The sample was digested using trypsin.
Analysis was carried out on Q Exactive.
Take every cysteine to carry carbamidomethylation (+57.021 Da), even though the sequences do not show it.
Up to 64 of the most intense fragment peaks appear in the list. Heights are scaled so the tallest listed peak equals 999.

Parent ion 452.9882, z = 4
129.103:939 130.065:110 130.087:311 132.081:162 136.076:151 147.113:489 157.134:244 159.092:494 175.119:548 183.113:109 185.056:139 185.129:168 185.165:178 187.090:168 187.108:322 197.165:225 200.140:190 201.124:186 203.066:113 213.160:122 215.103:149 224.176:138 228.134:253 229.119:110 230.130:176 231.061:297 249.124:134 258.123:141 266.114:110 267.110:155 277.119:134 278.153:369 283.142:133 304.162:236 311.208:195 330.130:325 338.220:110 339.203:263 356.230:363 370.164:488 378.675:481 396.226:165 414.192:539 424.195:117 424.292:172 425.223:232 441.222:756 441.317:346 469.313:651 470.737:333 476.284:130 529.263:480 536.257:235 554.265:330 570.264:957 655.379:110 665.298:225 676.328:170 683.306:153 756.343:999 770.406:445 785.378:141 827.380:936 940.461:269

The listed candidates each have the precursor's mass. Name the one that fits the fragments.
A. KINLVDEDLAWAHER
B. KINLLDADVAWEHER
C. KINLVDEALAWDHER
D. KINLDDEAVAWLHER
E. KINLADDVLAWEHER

Candidate E.

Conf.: 99%
Identified fragments: 157.13 int LA-CO; 159.09 imm. W; 175.12 y1; 185.13 int LA; 185.17 int VL-CO; 187.11 int DV-CO; 200.14 int IN-CO; 203.07 int DD-CO; 213.16 int VL; 215.10 int DV; 224.18 b2-H2O; 228.13 int IN; 230.13 int AW-CO; 231.06 int DD; 258.12 int AW; 267.11 int EH; 277.12 y4-NH3++; 304.16 y2; 330.13 int DDV; 338.22 b3-H2O; 339.20 b3-NH3; 356.23 b3; 370.16 y5-NH3++; 378.68 y5++; 414.19 y6++; 424.20 y3-NH3; 441.22 y3; 441.32 a4; 469.31 b4; 470.74 y7++; 570.26 y4; 655.38 b6; 756.34 y5; 770.41 b7; 827.38 y6; 940.46 y7